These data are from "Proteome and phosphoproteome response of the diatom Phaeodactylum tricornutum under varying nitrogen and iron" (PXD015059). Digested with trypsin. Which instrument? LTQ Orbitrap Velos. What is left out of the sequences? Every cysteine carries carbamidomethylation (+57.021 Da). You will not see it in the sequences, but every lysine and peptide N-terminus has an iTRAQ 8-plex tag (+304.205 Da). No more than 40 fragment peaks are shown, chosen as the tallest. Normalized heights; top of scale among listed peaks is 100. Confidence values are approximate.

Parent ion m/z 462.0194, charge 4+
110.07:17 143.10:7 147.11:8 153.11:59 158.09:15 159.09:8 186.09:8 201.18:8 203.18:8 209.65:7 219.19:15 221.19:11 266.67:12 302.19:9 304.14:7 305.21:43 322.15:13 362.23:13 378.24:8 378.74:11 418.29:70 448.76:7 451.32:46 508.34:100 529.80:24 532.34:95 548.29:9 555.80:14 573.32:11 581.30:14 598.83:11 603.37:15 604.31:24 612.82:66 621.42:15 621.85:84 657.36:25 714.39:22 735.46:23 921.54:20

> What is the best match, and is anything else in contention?
- LNAPSHWNLGK: 99%

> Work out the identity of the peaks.
H immonium = 110.07; NA-CO internal = 158.09; W immonium = 159.09; NA internal = 186.09; PSH-H2O internal = 304.14; tag ion = 305.21; PSH internal = 322.15; b1 = 418.29; y1 = 451.32; y2 = 508.34; y6++ = 529.80; b2 = 532.34; b7++ = 555.80; y7++ = 573.32; b3 = 603.37; b8-NH3++ = 604.31; b8++ = 612.82; y3 = 621.42; y8++ = 621.85; y9++ = 657.36; y10++ = 714.39; y4 = 735.46; y5 = 921.54

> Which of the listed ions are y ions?
y1, y2, y3, y4, y5, y6, y7, y8, y9 and y10.

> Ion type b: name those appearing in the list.
b1, b2, b3, b7 and b8.

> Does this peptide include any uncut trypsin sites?
None were missed.